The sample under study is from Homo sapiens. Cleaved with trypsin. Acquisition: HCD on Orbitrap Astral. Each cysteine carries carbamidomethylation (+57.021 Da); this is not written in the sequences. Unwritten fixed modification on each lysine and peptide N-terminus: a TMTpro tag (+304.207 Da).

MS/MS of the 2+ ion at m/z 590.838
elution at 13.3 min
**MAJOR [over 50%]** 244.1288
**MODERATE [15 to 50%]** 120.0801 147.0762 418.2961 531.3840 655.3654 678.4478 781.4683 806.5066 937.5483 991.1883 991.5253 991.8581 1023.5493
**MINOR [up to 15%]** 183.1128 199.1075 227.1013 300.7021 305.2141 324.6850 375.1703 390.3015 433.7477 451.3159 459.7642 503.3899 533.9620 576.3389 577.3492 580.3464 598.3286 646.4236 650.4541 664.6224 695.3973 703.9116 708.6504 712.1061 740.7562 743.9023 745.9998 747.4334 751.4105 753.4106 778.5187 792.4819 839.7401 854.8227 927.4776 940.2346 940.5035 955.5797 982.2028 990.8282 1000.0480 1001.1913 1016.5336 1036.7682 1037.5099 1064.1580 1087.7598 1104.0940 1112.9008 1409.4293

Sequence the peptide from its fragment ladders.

The 2+ precursor at m/z 590.838 corresponds to a neutral mass of 1179.661 Da.

y ions: C-terminus first, starting mass water plus a proton (19.018):
y1 147.0762: +128.0584 = Q
y2 244.1288: +97.0526 = P
y3 375.1703: +131.0415 = M
Mass difference, last y ion to MH+: 805.50 = a gap that this step does not resolve

b series read N-terminus first; origin at a proton (1.007):
b1 418.2961: +417.2888 = L/I with the terminal +304.21
b2 531.3840: +113.0879 = L/I
b3 678.4478: +147.0638 = F
b4 806.5066: +128.0588 = Q
b5 937.5483: +131.0417 = M
What remains between the final b ion and the whole peptide (MH+, less water)? 225.11 = a gap consistent with P + Q

The matched peptide is LIFQMPQ, calculated mass 1179.665 Da. These steps cannot tell L from I.

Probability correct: 98%
Interpreted peaks:
120.0801,imm. F
147.0762,y1
227.1013,y2-NH3
244.1288,y2
305.2141,tag ion
375.1703,y3
390.3015,a1
418.2961,b1
503.3899,a2
531.3840,b2
650.4541,a3
678.4478,b3
778.5187,a4
806.5066,b4
937.5483,b5